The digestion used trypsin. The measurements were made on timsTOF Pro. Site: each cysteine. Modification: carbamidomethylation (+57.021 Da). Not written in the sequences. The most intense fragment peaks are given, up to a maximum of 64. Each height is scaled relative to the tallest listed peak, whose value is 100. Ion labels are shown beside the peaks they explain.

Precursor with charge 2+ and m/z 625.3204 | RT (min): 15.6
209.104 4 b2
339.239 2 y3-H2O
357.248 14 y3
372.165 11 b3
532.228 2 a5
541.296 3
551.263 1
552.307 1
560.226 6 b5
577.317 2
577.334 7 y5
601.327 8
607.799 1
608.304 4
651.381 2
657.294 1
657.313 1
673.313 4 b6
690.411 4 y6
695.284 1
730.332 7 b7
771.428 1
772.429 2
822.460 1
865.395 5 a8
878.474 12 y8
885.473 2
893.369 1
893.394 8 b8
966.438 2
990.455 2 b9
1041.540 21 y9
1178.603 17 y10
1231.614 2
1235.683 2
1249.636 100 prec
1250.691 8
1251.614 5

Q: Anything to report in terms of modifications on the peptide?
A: No, nothing to report.

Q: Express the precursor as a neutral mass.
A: Evaluating 2 × (m/z − 1.00728) gives 1248.626 Da.

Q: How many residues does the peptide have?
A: Number of residues: 11.

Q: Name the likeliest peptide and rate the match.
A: {"AHYGMIGYPLK": "secure, 99%"}

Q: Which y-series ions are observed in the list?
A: y3, y5, y6, y8, y9 and y10.

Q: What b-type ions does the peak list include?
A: b2, b3, b5, b6, b7, b8 and b9.

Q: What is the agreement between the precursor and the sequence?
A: Expected m/z 625.3235; deviation -5.0 ppm.

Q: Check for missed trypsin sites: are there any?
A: There are none.